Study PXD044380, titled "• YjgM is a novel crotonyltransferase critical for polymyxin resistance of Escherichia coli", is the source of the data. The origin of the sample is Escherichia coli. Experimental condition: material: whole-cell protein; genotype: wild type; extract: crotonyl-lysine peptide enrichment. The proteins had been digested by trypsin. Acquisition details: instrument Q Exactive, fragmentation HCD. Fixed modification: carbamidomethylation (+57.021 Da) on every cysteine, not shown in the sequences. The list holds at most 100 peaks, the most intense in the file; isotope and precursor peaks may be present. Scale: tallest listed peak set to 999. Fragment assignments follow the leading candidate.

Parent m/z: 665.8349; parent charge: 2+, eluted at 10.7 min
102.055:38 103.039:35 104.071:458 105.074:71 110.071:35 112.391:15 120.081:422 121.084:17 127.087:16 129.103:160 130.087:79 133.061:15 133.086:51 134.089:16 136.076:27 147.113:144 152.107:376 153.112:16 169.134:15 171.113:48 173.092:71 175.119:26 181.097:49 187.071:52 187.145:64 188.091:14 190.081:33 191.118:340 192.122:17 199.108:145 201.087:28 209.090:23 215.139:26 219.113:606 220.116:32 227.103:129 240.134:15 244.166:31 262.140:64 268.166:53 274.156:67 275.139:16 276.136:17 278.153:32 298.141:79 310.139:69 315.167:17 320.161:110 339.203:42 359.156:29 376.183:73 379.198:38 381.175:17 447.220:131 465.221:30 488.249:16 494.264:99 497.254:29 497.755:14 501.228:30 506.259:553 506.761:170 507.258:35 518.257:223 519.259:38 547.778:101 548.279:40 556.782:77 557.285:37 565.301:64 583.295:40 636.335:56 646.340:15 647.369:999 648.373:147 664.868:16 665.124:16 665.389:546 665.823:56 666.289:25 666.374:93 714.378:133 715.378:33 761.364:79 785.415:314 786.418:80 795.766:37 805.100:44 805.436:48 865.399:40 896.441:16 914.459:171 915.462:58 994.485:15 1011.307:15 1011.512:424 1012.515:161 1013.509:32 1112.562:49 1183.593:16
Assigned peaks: 147.11 y1 +K; 262.14 y2 +D; 376.18 y3 +N; 447.22 y4 +A; 518.26 y5 +A; 714.38 y6 +K(cr); 785.42 y7 +A; 914.46 y8 +E; 1011.51 y9 +P; 506.26 y9++; 1112.56 y10 +T; 556.78 y10++; 1183.59 y11 +A; 219.11 b2 +FA; 320.16 b3 +T; 129.10 y1-H2O; 130.09 y1-NH3; 359.16 y3-NH3; 501.23 y5-NH3; 896.44 y8-H2O; 994.49 y9-NH3; 497.25 y9-H2O++; 547.78 y10-H2O++; 583.30 y11-H2O++; 191.12 a2; 171.11 int TP-CO; 173.09 int AT; 181.10 int TP-H2O; 199.11 int TP; 201.09 int EA; 209.09 int PE-H2O; 227.10 int PE; 268.17 int AK(cr); 298.14 int PEA; 339.20 int AK(cr)A; 494.26 int PEAK(cr); 565.30 int PEAK(cr)A; 636.34 int PEAK(cr)AA; 102.06 imm. E; 120.08 imm. F; 121.08 imm. F isotope; 192.12 a2 isotope; 220.12 b2 isotope; 497.76 y9-H2O++ isotope; 506.76 y9++ isotope; 519.26 y5 isotope; 548.28 y10-H2O++ isotope; 557.29 y10++ isotope; 715.38 y6 isotope; 786.42 y7 isotope; 915.46 y8 isotope; 1012.52 y9 isotope
Call: FATPEAK(cr)AANDK (0.99)
Modifications: crotonylation on K7
Elemental formula: C59H91N15O20
Theoretical neutral mass: 1329.6565 Da
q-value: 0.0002
Precursor neutral mass: 1329.655 Da
Residues whose order the peaks leave open: none